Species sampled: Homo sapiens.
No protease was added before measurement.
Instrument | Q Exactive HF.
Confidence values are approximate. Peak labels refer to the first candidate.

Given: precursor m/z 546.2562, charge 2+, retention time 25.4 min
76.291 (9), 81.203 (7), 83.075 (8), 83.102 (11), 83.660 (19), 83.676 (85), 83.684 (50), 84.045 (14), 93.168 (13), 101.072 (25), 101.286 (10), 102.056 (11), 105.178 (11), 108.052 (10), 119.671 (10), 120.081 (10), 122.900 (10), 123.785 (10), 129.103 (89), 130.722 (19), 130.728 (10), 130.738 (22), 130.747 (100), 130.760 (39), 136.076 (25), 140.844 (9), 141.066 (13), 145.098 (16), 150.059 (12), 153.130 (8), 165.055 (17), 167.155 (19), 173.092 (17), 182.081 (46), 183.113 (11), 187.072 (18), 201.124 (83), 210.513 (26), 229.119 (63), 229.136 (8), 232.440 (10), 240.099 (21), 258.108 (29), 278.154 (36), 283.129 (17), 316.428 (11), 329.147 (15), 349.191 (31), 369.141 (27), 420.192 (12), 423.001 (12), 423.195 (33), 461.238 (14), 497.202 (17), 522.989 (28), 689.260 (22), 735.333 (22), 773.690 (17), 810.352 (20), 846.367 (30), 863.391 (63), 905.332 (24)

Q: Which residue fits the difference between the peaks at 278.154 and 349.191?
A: Spacing 71.037 -> alanine (A), residue mass 71.037.

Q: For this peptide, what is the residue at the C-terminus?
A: It is methionine (M).

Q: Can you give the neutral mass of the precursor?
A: The calculation (m/z − 1.00728) × 2 returns 1090.498 Da.

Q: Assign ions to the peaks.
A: 150.059 (y1 +M), 278.154 (y2 +K), 349.191 (y3 +A), 735.333 (y6 +EQE), 863.391 (y7 +Q), 229.119 (b2 +VE), 846.367 (y7-NH3), 423.195 (y7-H2O^2+), 201.124 (a2), 329.147 (internal-QEA), 84.045 (immonium E-H2O), 101.072 (immonium Q), 102.056 (immonium E)

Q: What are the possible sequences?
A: VEQEQEAKM (very high, 98%)

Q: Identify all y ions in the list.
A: y1, y2, y3, y6 and y7.